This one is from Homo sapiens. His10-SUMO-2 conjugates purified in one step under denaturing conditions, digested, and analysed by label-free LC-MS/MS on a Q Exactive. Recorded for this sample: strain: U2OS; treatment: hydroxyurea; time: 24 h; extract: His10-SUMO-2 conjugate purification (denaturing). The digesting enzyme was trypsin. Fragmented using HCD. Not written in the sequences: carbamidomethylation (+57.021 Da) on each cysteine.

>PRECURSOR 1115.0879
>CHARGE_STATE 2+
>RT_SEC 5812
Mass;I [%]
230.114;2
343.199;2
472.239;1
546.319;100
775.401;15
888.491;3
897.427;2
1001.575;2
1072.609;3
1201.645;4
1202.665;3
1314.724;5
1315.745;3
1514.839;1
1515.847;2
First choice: TQLEQDSIIEALLPLSMEAK (prob. 99%)
Formula: C97H165N23O34S
Bond coverage: 10 of 19
From protein: Ras-responsive element-binding protein 1 (RREB1, Q92766)
Residues: 594-613
Marked peaks: {"b2": 230.114, "b3": 343.199, "b4": 472.239, "y7": 775.401, "y8": 888.491, "b8-H2O": 897.427, "y9": 1001.575, "y10": 1072.609, "y11": 1201.645, "y12": 1314.724, "y14": 1514.839, "y14 13C": 1515.847}